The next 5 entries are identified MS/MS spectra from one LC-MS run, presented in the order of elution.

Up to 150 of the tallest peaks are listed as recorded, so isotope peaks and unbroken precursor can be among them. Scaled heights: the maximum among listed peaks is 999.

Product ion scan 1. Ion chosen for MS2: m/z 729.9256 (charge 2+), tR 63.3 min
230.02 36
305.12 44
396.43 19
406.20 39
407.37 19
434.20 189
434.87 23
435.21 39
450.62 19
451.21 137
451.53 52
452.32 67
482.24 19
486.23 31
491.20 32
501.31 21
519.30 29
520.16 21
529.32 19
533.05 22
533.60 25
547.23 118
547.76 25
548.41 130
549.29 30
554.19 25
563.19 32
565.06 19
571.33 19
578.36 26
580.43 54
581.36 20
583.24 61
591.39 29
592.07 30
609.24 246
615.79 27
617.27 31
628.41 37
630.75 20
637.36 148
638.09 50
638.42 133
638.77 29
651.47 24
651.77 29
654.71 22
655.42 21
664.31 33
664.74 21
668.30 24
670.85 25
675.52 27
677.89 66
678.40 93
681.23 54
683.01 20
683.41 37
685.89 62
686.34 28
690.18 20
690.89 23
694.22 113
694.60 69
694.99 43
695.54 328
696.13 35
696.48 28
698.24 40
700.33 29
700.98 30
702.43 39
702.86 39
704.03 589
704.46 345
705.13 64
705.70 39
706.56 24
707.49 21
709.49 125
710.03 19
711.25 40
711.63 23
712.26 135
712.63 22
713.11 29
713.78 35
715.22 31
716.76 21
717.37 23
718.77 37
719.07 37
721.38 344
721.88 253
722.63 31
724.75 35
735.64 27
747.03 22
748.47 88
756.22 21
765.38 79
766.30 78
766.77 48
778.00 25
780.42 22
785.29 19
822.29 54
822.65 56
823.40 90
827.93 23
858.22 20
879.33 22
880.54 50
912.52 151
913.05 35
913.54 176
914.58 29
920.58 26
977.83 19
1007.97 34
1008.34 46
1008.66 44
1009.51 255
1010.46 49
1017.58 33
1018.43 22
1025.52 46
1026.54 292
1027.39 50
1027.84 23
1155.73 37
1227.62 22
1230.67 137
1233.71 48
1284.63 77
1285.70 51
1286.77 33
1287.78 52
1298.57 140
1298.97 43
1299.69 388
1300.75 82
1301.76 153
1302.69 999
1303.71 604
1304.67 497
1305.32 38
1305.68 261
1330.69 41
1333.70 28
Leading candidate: [TMTpro]-EIFQGEK[TMTpro]
ID confidence: 90%
Annotation:
y1	451.21
y2	580.43
y3	637.36
y4	765.38
y5	912.52
y6	1025.52
b1	434.20
b2	547.23
b3	694.22
y4-NH3	748.47
b2-H2O	529.32
a1	406.20
a2	519.30
p-NH3^2+	721.88
y2 13C	581.36

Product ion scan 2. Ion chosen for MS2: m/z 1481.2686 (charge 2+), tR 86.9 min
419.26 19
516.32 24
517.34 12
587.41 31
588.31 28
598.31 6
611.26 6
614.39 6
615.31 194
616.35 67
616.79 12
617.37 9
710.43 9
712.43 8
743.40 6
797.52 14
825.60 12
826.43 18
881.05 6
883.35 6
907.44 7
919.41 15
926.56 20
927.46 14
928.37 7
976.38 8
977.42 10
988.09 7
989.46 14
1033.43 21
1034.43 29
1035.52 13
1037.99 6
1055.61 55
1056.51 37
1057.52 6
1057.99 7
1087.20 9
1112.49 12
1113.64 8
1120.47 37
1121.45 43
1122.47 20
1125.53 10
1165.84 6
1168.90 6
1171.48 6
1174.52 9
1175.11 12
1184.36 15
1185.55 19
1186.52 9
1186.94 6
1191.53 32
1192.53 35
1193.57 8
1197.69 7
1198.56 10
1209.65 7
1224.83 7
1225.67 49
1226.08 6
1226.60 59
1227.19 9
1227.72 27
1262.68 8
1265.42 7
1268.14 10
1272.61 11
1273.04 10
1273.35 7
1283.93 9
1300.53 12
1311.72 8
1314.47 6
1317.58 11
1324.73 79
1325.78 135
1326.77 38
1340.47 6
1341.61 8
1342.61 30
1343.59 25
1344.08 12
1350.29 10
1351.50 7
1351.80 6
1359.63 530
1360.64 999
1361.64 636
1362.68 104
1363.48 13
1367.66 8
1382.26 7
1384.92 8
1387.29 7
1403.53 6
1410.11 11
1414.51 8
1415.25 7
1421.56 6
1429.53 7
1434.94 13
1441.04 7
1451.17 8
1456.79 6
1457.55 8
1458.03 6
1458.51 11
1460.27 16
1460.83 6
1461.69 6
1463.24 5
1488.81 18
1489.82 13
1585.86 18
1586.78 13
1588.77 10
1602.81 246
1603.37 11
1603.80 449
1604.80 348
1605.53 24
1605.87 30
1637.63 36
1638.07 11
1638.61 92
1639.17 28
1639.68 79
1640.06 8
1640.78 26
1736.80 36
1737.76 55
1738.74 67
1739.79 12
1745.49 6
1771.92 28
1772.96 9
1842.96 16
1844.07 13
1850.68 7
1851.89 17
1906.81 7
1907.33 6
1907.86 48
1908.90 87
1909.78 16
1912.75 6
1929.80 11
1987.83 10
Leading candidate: [TMTpro]-NPVPLTEGLVYDPAASGGC[Carbamidomethyl]TVVEVGR
ID confidence: 99%
Annotation:
y10	1033.43
y11	1120.47
y12	1191.53
y14	1359.63
y16	1637.63
y17	1736.80
b2	516.32
b3	615.31
b6	926.56
b7	1055.61
b9	1225.67
b10	1324.73
b12	1602.81
y14-NH3	1342.61
a3	587.41
b3 13C	616.35
b6 13C	927.46
b7 13C	1056.51
y14-NH3 13C	1343.59

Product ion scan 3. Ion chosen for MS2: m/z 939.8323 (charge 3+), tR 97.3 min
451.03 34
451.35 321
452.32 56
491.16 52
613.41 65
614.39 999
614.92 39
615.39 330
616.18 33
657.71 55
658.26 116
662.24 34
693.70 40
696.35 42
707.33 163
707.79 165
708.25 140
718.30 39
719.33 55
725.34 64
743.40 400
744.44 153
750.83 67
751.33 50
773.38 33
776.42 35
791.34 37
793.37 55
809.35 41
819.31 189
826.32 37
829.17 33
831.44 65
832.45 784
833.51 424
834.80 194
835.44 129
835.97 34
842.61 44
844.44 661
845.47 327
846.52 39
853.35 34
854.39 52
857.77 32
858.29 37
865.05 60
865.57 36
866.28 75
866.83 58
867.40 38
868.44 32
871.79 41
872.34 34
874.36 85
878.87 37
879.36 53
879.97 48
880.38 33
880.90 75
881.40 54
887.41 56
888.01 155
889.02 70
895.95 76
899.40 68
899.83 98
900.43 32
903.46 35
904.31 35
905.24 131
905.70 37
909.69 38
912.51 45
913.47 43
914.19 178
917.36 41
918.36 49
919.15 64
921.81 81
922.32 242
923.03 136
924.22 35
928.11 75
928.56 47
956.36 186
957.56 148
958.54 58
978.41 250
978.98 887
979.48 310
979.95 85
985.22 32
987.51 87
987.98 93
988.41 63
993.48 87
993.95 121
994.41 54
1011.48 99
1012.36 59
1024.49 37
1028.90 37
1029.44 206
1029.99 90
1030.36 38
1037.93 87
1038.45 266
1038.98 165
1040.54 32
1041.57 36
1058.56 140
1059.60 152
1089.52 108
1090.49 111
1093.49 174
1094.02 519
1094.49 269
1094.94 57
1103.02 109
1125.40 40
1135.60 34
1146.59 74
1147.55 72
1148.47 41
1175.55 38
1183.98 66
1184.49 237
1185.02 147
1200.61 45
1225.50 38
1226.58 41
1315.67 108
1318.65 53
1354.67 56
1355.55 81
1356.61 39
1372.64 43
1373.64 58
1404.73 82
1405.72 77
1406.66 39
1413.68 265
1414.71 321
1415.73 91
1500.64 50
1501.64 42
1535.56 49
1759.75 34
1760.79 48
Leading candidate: [TMTpro]-WLDLPC[Carbamidomethyl]GPAVSC[Carbamidomethyl]VTLTEYK[TMTpro]
ID confidence: 99%
Annotation:
y1	451.35
y2	614.39
y3	743.40
y4	844.44
y5	957.56
y6	1058.56
y9	1404.73
y13^2+	865.05
y15^2+	993.95
b3	719.33
b4	832.45
b6	1089.52
b7	1146.59
b9^2+	658.26
b10	1413.68
b10^2+	707.79
b15^2+	987.98
b16^2+	1038.45
b17^2+	1103.02
b18^2+	1184.49
y3-H2O	725.34
y6-H2O	1040.54
b17-H2O^2+	1093.49
y1 13C	452.32
y3 13C	744.44
b4 13C	833.51
y4 13C	845.47
y5 13C	958.54
y9 13C	1405.72

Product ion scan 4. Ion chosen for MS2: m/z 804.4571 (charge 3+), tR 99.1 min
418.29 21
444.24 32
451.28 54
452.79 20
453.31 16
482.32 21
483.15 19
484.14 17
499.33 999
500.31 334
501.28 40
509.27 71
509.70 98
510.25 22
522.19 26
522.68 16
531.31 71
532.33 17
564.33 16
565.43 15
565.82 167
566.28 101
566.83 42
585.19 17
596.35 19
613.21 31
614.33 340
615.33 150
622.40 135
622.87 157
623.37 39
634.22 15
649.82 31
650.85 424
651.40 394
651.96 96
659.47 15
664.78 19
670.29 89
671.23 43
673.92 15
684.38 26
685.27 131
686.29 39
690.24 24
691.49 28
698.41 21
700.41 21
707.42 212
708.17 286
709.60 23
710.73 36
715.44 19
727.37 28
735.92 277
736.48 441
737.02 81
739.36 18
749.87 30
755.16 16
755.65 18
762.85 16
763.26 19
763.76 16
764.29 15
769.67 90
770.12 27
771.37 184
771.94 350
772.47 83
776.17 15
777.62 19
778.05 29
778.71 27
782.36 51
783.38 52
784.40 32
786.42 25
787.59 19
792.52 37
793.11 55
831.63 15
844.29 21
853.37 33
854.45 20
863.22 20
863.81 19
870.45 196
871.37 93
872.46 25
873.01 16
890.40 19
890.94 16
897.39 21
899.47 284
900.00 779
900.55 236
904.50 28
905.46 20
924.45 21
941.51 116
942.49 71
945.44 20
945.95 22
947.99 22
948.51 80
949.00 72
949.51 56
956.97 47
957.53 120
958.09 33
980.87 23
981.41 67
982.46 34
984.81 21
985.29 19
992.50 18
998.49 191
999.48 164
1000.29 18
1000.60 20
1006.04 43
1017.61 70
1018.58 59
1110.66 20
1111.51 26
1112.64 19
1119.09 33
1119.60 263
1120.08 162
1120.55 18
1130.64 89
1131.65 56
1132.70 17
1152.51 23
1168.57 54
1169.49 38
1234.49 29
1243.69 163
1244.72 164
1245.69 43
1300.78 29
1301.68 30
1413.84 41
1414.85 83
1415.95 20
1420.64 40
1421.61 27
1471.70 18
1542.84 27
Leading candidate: [TMTpro]-INSGDLLLLGLGAANADPQVR
ID confidence: 99%
Annotation:
y4	499.33
y5	614.33
y6	685.27
y8	870.45
y9	941.51
y10	998.49
y11	1111.51
y12	1168.57
b1	418.29
b6	904.50
b7	1017.61
b8	1130.64
b8^2+	565.82
b9	1243.69
b9^2+	622.40
b10	1300.78
b10^2+	650.85
b11	1413.84
b11^2+	707.42
b12^2+	735.92
b13^2+	771.94
b16^2+	900.00
b17^2+	957.53
b20^2+	1119.60
y4-NH3	482.32
y7-NH3	782.36
y8-NH3	853.37
y9-NH3	924.45
y4 13C	500.31
y5 13C	615.33
y6 13C	686.29
y8-NH3 13C	854.45
y8 13C	871.37
b6 13C	905.46
y9 13C	942.49
b8 13C	1131.65
y12 13C	1169.49
b10 13C	1301.68

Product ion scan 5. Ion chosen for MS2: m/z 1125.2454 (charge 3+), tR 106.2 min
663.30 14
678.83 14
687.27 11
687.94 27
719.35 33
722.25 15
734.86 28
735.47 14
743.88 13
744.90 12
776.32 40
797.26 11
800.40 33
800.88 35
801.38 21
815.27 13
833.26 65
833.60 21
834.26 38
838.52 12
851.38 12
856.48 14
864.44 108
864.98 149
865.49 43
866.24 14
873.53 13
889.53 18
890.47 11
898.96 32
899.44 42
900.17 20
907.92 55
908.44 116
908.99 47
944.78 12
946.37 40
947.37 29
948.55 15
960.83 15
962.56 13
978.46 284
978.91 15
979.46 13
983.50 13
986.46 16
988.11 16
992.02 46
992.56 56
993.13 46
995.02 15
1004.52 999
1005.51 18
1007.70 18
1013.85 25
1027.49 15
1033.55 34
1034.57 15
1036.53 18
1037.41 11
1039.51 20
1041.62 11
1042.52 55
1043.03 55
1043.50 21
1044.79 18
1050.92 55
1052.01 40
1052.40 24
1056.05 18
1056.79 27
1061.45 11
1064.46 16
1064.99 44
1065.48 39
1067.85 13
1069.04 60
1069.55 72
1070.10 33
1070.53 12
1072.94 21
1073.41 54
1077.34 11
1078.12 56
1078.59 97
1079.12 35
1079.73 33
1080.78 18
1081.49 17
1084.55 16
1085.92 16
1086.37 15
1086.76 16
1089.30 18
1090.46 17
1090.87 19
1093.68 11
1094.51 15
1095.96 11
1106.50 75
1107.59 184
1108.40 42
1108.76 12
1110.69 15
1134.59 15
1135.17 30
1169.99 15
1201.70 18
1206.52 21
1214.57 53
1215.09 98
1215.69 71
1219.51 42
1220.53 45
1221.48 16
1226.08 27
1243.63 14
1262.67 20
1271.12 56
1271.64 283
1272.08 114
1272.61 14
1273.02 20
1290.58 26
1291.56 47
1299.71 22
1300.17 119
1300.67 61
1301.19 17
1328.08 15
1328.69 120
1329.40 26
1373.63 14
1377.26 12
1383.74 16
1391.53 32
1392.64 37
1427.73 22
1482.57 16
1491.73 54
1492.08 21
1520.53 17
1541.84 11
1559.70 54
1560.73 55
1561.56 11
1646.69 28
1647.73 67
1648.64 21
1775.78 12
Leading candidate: [TMTpro]-DGADLLFVHTLLQSPATALC[Carbamidomethyl]LGGPTQGEST
ID confidence: 99%
Annotation:
y7	719.35
y9	833.26
y10	946.37
y11	1106.50
y12	1219.51
y14	1391.53
y16	1559.70
y17	1646.69
b13^2+	864.98
b14^2+	908.44
b18^2+	1078.59
b20^2+	1215.09
b21^2+	1271.64
b23^2+	1328.69
a8	1107.59
y10 13C	947.37
y16 13C	1560.73

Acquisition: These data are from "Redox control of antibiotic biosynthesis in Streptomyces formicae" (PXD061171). Sample: Streptomyces formicae. Proteolysis was carried out with trypsin. Recorded with CID fragmentation (instrument: Orbitrap Eclipse). MS2 resolution: low (0.5 m/z tolerance).